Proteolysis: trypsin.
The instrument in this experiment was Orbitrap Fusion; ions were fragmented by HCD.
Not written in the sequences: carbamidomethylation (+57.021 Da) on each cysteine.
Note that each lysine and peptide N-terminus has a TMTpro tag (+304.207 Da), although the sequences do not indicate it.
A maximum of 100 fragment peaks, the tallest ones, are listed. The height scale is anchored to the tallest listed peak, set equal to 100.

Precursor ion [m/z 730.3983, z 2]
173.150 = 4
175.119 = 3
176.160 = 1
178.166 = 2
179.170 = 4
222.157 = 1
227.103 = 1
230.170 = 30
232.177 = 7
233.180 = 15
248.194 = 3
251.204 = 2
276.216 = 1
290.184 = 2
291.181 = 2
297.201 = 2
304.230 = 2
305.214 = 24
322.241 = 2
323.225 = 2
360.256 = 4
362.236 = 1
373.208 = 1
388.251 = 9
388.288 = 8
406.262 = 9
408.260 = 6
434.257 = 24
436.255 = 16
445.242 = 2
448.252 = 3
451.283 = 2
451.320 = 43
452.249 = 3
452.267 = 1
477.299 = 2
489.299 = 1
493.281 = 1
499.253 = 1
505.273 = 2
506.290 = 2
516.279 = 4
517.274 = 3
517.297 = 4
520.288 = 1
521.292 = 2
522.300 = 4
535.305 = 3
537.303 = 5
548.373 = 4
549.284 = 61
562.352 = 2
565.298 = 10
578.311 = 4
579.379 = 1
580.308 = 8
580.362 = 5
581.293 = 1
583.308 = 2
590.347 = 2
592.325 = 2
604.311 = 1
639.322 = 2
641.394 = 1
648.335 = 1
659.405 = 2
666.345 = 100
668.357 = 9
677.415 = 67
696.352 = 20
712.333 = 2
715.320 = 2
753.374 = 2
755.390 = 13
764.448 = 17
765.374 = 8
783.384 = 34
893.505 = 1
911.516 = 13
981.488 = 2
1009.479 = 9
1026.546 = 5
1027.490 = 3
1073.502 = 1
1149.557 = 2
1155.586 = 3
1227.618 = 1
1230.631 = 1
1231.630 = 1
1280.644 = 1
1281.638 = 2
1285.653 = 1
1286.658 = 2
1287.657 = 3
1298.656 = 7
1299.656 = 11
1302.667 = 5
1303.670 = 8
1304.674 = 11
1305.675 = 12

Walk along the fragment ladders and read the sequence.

In neutral form, the 2+ precursor at m/z 730.3983 has a mass of 1458.782 Da.

Reading the y ions from the C-terminus, with water plus a proton (19.018) as the start:
y1 451.320: +432.302 = K(+304.21)
y2 580.362: +129.042 = E
y3 677.415: +97.053 = P
y4 764.448: +87.033 = S
y5 911.516: +147.068 = F
y6 1026.546: +115.030 = D
Intact peptide (MH+) less the final y ion: 433.24 = E with the terminal +304.21

Reading from the N-terminal end, the b series starts at a proton (1.007):
b1 434.257: +433.250 = E with the terminal +304.21
b2 549.284: +115.027 = D
b3 696.352: +147.068 = F
b4 783.384: +87.032 = S
b6 1009.479: +226.095 = a gap (could be E + P, in either order)
MH+ - H2O - last b ion: 432.30 = K(+304.21)

Calculated mass 1458.785 Da; matched peptide EDFSPEK.

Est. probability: 99%
Fragment matches:
mz,ion
227.103,PE internal
305.214,cleaved tag
406.262,a_1+
434.257,b_1+
451.320,y_1+
521.292,a_2+
549.284,b_2+
562.352,y_2-H2O+
580.362,y_2+
659.405,y_3-H2O+
668.357,a_3+
677.415,y_3+
696.352,b_3+
755.390,a_4+
764.448,y_4+
765.374,b_4-H2O+
783.384,b_4+
893.505,y_5-H2O+
911.516,y_5+
981.488,a_6+
1009.479,b_6+
1026.546,y_6+